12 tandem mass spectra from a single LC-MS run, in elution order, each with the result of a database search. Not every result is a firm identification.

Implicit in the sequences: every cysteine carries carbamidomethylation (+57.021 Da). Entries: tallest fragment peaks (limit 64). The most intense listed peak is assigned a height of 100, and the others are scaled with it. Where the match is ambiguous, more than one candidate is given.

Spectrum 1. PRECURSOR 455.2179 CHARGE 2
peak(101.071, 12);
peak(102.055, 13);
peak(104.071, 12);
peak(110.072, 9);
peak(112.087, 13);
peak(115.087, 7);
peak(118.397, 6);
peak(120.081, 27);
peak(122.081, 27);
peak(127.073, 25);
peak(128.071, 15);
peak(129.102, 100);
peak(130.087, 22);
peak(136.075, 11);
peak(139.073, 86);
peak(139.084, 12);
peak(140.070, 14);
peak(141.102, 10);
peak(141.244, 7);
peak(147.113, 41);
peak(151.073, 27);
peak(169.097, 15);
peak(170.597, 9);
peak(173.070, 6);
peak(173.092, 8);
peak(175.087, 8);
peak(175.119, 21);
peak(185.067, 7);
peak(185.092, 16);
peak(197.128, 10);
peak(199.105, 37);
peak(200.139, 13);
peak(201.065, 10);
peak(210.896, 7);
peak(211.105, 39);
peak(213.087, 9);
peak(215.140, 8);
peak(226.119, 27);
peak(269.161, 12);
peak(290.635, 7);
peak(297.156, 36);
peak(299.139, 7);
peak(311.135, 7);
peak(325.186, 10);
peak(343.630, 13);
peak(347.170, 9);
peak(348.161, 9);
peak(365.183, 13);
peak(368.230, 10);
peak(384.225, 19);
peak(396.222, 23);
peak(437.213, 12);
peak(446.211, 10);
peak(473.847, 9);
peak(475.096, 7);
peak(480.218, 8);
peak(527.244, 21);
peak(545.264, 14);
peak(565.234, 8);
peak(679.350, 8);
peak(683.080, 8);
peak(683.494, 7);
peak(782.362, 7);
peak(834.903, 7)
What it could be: none found

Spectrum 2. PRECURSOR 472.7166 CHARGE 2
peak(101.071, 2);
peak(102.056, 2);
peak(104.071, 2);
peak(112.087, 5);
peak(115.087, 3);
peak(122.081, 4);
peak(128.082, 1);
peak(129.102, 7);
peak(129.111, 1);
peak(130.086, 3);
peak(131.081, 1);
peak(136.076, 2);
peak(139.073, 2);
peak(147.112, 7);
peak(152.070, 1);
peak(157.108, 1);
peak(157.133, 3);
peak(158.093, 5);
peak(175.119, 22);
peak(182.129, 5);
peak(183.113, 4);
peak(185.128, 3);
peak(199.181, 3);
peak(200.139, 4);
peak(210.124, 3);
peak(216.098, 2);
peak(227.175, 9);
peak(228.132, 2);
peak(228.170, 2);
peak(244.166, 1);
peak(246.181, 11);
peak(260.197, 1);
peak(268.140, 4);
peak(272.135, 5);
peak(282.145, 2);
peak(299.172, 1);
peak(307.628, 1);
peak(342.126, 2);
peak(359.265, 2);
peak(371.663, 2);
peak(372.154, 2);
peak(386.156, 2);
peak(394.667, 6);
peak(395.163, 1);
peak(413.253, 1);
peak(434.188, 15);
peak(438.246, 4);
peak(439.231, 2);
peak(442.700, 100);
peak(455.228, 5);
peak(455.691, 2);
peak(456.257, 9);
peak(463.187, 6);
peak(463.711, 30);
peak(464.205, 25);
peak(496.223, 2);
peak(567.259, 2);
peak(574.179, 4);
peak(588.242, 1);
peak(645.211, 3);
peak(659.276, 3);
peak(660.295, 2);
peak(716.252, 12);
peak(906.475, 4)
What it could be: not identified

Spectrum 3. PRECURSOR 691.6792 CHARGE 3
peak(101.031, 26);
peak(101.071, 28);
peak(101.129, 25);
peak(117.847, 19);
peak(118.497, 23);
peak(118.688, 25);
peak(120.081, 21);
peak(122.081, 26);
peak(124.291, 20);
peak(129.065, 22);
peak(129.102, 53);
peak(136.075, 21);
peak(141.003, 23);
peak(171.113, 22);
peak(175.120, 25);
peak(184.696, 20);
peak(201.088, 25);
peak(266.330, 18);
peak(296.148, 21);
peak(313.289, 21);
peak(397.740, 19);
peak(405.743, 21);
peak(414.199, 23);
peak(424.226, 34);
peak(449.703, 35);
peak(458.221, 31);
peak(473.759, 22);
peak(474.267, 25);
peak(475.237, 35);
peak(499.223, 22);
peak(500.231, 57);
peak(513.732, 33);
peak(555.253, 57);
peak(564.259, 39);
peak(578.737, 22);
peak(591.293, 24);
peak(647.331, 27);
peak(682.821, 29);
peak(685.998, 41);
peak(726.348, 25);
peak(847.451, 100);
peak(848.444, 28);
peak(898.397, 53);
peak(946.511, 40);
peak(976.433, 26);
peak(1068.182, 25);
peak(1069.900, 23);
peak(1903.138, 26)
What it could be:
- RPADGTQGDQTVSIDKEAGK (prob. 0.90)
Precursor error: +1.1 ppm; Explained intensity: 41%; Bonds covered: 6 of 19
Peaks accounted for: 101.071 Q immonium; 129.102 y1-18; 424.226 y8^2; 449.703 b9^2; 473.759 y9^2; 513.732 b10^2; 555.253 b11-18^2; 564.259 b11^2; 647.331 y6; 685.998 precursor-17^3; 726.348 b7; 847.451 y8; 898.397 b9; 946.511 y9

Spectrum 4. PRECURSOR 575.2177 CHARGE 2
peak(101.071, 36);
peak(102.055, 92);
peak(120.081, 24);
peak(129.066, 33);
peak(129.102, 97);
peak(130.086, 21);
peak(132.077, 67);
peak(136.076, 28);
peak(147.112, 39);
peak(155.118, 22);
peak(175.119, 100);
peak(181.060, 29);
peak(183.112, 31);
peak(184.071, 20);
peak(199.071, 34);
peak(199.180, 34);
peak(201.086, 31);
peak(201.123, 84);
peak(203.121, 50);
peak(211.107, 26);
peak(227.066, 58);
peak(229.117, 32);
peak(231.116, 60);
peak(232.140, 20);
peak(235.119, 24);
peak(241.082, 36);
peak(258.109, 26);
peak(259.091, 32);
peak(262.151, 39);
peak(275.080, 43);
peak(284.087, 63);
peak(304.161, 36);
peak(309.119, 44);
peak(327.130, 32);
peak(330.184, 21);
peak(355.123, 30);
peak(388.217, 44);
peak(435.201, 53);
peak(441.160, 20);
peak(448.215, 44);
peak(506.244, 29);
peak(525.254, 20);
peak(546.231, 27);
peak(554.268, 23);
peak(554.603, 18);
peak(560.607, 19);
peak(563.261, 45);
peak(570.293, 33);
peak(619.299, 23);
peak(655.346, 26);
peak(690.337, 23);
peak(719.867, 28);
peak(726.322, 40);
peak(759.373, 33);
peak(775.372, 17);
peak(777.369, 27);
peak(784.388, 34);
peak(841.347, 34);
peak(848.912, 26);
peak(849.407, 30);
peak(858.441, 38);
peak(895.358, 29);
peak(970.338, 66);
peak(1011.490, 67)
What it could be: no reliable match

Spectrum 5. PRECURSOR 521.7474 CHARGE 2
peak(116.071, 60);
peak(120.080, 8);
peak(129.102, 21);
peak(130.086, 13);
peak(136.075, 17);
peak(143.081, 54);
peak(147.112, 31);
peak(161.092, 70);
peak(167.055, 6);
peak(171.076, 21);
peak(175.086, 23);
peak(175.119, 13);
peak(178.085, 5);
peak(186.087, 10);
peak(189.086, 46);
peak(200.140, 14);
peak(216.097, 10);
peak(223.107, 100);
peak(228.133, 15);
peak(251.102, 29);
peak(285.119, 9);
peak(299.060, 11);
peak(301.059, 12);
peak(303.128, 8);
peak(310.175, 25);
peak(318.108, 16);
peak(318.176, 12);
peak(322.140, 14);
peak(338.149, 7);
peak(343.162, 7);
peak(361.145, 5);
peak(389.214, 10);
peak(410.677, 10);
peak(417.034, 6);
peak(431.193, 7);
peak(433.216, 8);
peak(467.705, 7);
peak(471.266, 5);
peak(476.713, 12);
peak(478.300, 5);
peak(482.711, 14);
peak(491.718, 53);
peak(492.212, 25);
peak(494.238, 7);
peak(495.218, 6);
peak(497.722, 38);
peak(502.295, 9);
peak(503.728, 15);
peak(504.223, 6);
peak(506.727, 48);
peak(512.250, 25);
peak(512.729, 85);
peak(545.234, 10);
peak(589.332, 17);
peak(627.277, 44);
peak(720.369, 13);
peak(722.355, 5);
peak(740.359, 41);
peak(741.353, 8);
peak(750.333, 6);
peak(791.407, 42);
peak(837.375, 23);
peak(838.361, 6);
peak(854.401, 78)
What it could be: no confident match

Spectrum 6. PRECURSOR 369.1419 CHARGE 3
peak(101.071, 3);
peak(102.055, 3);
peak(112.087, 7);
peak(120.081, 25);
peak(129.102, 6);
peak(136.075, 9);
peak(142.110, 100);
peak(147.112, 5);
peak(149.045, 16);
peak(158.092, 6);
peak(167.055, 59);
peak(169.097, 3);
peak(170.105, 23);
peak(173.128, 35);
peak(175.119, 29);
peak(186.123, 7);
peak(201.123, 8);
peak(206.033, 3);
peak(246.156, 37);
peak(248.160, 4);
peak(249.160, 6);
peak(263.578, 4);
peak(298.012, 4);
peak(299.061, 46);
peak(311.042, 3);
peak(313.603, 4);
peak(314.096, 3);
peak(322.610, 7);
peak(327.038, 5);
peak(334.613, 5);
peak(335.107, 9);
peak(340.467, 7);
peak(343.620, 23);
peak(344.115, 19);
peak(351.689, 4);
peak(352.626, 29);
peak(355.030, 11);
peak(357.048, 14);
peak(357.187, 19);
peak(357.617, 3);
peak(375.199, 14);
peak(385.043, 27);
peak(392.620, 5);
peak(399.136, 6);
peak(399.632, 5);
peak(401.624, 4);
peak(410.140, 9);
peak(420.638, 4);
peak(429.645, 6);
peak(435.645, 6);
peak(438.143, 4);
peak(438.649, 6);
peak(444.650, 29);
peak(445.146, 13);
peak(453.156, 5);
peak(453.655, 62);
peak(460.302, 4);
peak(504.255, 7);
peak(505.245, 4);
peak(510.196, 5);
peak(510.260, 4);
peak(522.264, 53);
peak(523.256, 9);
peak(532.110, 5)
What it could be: unidentified

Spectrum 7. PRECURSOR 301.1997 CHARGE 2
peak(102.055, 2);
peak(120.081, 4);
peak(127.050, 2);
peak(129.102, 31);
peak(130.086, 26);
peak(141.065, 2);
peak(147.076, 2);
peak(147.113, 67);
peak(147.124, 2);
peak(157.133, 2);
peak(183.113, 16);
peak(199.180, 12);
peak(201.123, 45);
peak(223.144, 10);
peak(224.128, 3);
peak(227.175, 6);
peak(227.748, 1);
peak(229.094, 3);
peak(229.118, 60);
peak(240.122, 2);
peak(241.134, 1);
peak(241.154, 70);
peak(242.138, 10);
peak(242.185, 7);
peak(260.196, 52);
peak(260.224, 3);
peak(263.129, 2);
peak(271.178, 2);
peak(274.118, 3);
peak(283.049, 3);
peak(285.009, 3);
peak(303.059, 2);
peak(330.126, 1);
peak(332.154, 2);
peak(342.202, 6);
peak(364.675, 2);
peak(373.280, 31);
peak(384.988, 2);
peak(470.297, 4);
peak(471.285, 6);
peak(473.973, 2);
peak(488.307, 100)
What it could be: unidentified

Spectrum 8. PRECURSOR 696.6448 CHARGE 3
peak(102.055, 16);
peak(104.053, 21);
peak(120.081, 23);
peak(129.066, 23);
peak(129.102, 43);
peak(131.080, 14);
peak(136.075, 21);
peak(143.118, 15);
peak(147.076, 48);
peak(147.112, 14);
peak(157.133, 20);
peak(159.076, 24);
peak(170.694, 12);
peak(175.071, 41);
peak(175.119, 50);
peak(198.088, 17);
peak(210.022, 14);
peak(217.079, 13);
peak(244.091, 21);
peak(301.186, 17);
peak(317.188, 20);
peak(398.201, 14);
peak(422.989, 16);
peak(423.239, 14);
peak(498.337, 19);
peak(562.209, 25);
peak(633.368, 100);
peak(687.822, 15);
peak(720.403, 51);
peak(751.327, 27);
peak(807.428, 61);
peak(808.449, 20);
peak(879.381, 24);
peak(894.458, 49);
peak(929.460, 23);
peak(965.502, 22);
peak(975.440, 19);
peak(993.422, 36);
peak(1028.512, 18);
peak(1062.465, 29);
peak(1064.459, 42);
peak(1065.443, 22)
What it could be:
- SSSEDKENMDASSSPLTFR (prob. 0.90)
Precursor error: +0.6 ppm; Explained intensity: 54%; Bonds covered: 8 of 18
Peaks accounted for: 102.055 E immonium; 104.053 M immonium; 120.081 F immonium; 131.080 internal AS-28; 147.076 a2; 159.076 internal AS; 175.071 b2; 175.119 y1; 217.079 internal SE; 244.091 b3-18; 317.188 y5^2; 423.239 y3; 562.209 b10^2; 633.368 y5; 720.403 y6; 807.428 y7; 894.458 y8; 965.502 y9

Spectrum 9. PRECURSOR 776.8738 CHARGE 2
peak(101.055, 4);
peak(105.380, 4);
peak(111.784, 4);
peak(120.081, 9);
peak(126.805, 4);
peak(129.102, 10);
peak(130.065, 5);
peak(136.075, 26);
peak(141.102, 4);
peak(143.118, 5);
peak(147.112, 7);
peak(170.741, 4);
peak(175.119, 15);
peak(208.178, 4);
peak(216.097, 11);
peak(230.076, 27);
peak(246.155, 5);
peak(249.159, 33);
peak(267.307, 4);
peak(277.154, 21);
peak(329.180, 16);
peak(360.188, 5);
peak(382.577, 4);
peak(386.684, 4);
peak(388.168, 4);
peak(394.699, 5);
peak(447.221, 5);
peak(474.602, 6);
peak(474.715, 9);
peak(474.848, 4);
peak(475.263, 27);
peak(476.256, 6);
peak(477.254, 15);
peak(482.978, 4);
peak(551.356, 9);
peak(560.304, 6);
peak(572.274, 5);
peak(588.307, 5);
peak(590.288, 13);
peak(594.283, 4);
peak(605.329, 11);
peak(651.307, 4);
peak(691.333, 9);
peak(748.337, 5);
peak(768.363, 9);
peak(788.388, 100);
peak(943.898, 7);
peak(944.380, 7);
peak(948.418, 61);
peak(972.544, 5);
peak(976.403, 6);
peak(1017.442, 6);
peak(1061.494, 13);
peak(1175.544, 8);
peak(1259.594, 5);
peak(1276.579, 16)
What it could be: not identified

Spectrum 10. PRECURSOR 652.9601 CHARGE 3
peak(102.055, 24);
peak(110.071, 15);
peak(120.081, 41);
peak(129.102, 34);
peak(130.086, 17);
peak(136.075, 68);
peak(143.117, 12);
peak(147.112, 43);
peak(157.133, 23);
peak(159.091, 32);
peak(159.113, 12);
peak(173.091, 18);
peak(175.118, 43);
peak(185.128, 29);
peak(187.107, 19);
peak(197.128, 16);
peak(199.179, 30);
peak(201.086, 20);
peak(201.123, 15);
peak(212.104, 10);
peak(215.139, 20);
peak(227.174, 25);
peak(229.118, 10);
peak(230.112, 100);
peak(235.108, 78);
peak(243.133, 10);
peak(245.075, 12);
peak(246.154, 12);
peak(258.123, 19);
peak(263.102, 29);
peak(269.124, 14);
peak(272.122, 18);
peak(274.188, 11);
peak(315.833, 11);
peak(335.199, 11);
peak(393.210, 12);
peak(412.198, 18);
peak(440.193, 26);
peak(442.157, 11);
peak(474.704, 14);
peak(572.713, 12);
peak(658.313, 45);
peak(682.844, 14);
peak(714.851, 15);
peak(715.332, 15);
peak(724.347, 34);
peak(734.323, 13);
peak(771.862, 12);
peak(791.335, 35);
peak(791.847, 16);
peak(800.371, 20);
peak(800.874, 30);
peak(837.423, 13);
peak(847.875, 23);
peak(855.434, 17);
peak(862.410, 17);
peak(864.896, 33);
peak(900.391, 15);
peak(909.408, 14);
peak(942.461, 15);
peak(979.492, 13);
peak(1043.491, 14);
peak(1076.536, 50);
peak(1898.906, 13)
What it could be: unassigned

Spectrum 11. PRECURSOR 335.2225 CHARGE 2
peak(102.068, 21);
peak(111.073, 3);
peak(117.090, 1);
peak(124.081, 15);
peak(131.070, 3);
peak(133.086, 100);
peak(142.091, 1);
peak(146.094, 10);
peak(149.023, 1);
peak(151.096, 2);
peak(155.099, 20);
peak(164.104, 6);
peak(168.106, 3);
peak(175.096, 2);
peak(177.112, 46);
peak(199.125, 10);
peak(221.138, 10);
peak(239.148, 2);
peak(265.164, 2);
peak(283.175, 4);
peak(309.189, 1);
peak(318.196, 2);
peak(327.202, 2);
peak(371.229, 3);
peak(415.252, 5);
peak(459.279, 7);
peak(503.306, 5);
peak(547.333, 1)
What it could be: unknown

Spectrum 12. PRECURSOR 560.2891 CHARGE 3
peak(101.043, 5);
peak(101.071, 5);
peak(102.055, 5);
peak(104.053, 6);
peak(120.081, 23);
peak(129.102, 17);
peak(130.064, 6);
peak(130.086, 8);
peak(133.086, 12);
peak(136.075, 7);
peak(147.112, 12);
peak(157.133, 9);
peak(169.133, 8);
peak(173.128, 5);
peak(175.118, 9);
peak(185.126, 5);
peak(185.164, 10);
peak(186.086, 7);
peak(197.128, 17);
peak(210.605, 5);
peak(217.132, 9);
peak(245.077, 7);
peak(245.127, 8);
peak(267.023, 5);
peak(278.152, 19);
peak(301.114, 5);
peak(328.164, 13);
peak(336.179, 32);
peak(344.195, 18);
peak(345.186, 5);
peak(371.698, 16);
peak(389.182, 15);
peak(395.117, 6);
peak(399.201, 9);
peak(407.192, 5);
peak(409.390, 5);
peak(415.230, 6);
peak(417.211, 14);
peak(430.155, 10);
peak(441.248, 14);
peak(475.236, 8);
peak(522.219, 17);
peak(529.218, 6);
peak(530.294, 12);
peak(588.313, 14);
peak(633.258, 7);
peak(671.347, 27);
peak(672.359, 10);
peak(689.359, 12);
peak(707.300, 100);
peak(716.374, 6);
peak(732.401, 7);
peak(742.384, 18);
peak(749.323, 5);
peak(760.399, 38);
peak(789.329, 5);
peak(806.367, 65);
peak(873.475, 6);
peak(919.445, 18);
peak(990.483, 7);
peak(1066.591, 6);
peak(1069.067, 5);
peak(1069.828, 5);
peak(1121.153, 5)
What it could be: no reliable match

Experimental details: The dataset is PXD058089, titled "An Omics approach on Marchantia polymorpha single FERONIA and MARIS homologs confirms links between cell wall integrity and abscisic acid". Material from Marchantia polymorpha was analysed. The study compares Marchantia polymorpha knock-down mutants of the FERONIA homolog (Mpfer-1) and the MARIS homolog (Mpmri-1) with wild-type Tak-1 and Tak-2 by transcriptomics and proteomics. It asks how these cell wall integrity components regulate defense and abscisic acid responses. Conditions of this sample: run type: fraction series; material: thallus with rhizoids; pooled conditions: Tak-1, Tak-2, Mpfer-1, Mpmri-1; extract: strong cation exchange fractionation; fraction: SCX fraction 6. The digestion used trypsin. Precursors were fragmented using HCD; instrument: Q Exactive Plus.